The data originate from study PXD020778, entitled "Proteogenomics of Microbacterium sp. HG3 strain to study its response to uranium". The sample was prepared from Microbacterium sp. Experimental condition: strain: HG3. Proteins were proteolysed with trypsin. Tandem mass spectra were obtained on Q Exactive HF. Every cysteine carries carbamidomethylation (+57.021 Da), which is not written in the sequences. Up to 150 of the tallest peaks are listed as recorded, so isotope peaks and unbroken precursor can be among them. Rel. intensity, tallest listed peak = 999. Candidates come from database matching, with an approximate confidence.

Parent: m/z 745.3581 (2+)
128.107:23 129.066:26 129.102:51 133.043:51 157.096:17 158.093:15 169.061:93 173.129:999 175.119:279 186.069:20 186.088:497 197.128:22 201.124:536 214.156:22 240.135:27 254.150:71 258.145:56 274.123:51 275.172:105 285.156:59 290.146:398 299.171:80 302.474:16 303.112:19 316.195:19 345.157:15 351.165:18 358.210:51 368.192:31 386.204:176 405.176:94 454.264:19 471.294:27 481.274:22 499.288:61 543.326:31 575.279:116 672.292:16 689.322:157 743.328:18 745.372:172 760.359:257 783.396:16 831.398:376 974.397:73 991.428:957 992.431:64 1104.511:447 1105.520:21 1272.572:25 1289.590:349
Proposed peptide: TVGQICAANGIDDR (confidence 0.99)
PTMs: only the fixed ones; Elemental formula: C59H100N20O23S; Calculated monoisotopic mass: 1488.6991 Da; Error: +1.7 ppm; Bonds covered: 11 of 13; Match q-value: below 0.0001; Precursor neutral mass: 1488.702 Da; Order taken from the database: T1-V2, G10-I11
Peaks accounted for:
173.129 a2+
991.428 y9+
201.124 b2+
186.088 internal-GQ
1104.511 y10+
290.146 y2+
831.398 y8+
1289.590 y12+
175.119 y1+
760.359 y7+
386.204 b4+
689.322 y6+
575.279 y5+
405.176 y3+
299.171 internal-GQI
974.397 y9-NH3+
992.431 y9+ iso1
499.288 b5+
285.156 internal-VGQ
258.145 b3+
133.043 imm. C(cam)
129.102 internal-VG-CO
358.210 a4+
274.123 internal-IC
368.192 b4-H2O+
471.294 a5+
240.135 b3-H2O+
1272.572 y12-NH3+
481.274 b5-H2O+
1105.520 y10+ iso1
303.112 internal-CAA
743.328 y7-NH3+
157.096 internal-VG
672.292 y6-NH3+
345.157 internal-ICA
158.093 y1-NH3+